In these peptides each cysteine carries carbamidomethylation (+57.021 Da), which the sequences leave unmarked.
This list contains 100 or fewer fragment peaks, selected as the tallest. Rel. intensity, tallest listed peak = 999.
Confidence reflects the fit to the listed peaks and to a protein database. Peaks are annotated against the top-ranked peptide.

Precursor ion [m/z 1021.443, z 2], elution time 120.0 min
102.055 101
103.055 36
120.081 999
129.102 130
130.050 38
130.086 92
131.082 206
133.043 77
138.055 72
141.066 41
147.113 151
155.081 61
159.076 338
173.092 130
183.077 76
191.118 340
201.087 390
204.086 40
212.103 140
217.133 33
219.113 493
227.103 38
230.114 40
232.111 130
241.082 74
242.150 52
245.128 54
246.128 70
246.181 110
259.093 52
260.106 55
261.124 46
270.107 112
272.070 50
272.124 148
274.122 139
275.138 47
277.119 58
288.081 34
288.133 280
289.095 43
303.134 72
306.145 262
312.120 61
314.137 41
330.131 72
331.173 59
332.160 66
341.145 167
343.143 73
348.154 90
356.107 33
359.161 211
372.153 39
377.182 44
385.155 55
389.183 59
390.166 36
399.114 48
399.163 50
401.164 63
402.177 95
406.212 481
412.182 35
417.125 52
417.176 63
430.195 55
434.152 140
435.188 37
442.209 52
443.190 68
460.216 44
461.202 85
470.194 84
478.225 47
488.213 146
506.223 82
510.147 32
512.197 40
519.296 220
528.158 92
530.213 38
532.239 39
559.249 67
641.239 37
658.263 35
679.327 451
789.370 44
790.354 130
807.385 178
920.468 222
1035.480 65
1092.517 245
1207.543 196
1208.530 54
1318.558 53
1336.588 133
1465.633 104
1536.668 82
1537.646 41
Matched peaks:
147.113	y1
246.181	y2
406.212	y3
519.296	y4
679.327	y5
807.385	y6
920.468	y7
1092.517	y9
1207.543	y10
1336.588	y11
1465.633	y12
1536.668	y13
219.113	b2
306.145	b3
377.182	b4
506.223	b5
129.102	y1-H2O
130.086	y1-NH3
389.183	y3-NH3
790.354	y6-NH3
288.133	b3-H2O
488.213	b5-H2O
559.249	b6-H2O
191.118	a2
131.082	AS-CO internal
141.066	AS-H2O internal
159.076	AS internal
173.092	AE-CO internal
183.077	AE-H2O internal
201.087	AE internal
212.103	ASA-H2O internal
230.114	ASA internal
232.111	CV-CO internal
241.082	EE-H2O internal
242.150	LQ internal
246.128	CL-CO internal
259.093	EE internal
260.106	CV internal
272.124	AEA internal
274.122	CL internal
288.081	DGD internal
289.095	QC internal
312.120	EAE-H2O internal
330.131	EAE internal
401.164	AEAE internal
402.177	LQC internal
417.125	EDGD internal
434.152	CLC internal
102.055	Imm-E
120.081	Imm-F
133.043	Imm-C(cam)
First choice: FASAEAEEDGDLQCLCVK (almost certain)
Modifications: only the fixed ones; Formula: C84H132N22O33S2; Calculated mass: 2040.8769 Da; Bonds covered: 15 of 17; Protein match: Platelet factor 4 (PF4, P02776); Protein's organism: Homo sapiens; Stretches of unproven order: F1-A2, G10-D11

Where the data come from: The sample material stems from Homo sapiens. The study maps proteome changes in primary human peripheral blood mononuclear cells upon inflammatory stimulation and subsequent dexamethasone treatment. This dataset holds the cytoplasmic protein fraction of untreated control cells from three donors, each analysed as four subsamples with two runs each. Recorded for this sample: material: peripheral blood mononuclear cells; treatment: untreated control; extract: cytoplasmic proteins; method: LC-MS/MS, Q Exactive. Frag. method: HCD.